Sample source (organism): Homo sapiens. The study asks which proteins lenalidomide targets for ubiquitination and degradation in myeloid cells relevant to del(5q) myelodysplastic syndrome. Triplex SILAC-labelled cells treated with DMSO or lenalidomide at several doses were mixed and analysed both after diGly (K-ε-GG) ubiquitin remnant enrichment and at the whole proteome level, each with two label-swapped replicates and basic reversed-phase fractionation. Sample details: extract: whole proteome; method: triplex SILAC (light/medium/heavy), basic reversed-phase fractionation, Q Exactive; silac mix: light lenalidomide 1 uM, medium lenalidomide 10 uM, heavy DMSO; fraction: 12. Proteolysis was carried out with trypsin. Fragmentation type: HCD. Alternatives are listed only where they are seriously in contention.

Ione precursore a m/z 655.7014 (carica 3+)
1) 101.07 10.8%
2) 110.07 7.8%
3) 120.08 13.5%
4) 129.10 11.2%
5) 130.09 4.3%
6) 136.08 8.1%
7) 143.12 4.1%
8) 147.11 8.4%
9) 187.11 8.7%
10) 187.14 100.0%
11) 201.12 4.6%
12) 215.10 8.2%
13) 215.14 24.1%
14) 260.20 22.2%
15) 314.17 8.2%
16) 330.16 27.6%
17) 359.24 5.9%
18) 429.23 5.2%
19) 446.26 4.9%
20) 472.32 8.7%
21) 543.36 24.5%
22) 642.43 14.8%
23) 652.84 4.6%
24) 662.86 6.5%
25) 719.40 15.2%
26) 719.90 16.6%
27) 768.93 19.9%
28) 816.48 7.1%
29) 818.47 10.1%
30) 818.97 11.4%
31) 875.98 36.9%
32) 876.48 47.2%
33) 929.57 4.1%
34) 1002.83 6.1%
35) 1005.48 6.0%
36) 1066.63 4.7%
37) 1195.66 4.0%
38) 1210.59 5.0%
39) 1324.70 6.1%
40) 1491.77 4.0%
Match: TLDVVLEEHLKEIADLK, confident
Modified residues: none | Mass error: -0.3 ppm | From protein: HEAT repeat-containing protein 1 (HEATR1, Q9H583) | Species: Homo sapiens | Neutral mass: 1964.082 Da
Matched peaks: y1 (147.11) | y2 (260.20) | y4 (446.26) | y7 (816.48) | y8 (929.57) | y9 (1066.63) | y10 (1195.66) | y11 (1324.70) | y11 2+ (662.86) | y12 2+ (719.40) | y13 2+ (768.93) | y14 2+ (818.47) | y15 2+ (875.98) | b2 (215.14) | b3 (330.16) | b4 (429.23) | y1-H2O (129.10) | y1-NH3 (130.09) | a2 (187.14) | internal DV-CO (187.11) | internal DV (215.10) | internal DVV (314.17) | imm(H) (110.07) | y12 2+ isotope (719.90) | y14 2+ isotope (818.97) | y15 2+ isotope (876.48)